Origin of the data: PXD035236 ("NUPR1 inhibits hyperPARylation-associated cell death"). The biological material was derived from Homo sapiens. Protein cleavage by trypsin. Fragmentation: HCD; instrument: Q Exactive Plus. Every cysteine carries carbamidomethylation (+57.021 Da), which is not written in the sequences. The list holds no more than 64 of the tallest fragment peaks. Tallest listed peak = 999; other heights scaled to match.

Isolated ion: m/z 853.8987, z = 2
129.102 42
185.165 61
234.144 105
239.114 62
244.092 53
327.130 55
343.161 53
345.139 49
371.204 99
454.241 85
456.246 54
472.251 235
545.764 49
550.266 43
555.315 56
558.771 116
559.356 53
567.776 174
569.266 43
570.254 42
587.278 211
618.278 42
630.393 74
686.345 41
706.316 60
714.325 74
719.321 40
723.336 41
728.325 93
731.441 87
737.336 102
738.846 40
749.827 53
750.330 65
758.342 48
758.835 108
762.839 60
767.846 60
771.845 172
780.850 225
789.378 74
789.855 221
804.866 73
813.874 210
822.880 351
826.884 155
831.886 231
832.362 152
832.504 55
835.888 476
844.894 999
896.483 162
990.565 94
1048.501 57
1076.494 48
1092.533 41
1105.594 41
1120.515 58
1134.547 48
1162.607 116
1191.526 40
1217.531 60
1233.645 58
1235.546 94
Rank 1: none found
Neutral mass: 1705.783 Da